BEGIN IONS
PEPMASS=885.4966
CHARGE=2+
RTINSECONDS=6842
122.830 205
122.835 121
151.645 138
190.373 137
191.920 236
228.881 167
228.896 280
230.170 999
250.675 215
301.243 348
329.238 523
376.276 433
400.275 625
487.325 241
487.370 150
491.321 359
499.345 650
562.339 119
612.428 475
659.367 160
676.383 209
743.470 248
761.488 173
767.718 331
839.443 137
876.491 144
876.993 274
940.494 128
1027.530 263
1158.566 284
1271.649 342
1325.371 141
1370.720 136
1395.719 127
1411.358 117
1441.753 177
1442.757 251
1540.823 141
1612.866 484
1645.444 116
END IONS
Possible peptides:
  (+229.16)-VAVLMSTYNGEK(+229.16) (confidence 99%)
Mods: a TMT 6/10/11-plex tag on the N-terminus and a TMT 6/10/11-plex tag on K12 | Monoisotopic mass: 1768.9799 Da | Mass error: -0.7 ppm | Share of listed intensity explained: 63% | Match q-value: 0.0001 | From protein: WelI (welI, Q58Z39) | Position in protein: 12-23 | Taxon: Lacticaseibacillus rhamnosus | Precursor neutral mass: 1768.979 Da | Order taken from the database: G10-E11
Ions assigned:
tag ion: 230.170
a1+: 301.243
b1+: 329.238
y1+: 376.276
b2+: 400.275
b3+: 499.345
y3+: 562.339
b4+: 612.428
y4+: 676.383
b5+: 743.470
y5+: 839.443
parent-H2O++: 876.491
parent-H2O++ 13C: 876.993
y6+: 940.494
y7+: 1027.530
y8+: 1158.566
y9+: 1271.649
y10+: 1370.720
y11+: 1441.753
y11+ 13C: 1442.757

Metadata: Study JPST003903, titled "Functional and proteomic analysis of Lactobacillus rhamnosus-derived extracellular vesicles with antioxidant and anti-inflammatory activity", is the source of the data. The sample derives from Lacticaseibacillus rhamnosus. Digestion protease: trypsin. Method used for fragmentation: HCD.